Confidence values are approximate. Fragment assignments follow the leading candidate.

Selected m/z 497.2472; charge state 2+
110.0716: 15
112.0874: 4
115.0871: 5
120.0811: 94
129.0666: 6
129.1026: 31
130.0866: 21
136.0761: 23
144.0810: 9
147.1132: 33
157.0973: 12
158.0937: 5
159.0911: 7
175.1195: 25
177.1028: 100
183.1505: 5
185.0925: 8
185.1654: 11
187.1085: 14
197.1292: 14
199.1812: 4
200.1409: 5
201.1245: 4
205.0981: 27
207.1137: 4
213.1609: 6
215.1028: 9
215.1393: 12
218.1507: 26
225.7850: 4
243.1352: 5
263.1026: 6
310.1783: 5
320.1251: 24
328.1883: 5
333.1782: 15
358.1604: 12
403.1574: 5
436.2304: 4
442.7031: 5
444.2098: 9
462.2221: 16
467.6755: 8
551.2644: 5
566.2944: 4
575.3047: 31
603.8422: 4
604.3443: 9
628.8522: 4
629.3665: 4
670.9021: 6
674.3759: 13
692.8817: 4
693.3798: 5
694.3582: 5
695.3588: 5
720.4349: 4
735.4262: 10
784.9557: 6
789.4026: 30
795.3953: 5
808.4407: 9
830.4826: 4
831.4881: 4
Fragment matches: imm F (120.0811); y1-H2O (129.1026); y1-NH3 (130.0866); y1 (147.1132); a2 (177.1028); int(VI-CO) (185.1654); int(DV-CO) (187.1085); y2-H2O (200.1409); y2-NH3 (201.1245); b2 (205.0981); int(VI) (213.1609); int(DV) (215.1028); int(IE-CO) (215.1393); y2 (218.1507); int(IE) (243.1352); int(FD) (263.1026); b3 (320.1251); int(DVI) (328.1883); y3 (333.1782); int(IED) (358.1604); y4-H2O (444.2098); y4 (462.2221); y5 (575.3047); y6 (674.3759); y7 (789.4026)
Match: GFDVIEDAK [0.99]
Elemental formula: C44H68N10O16
Theoretical neutral mass: 992.4815 Da
Explained intensity: 67%
Bonds covered: 7 of 8
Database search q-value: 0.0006

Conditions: Protein digestion was performed with trypsin. How were the ions fragmented? By HCD.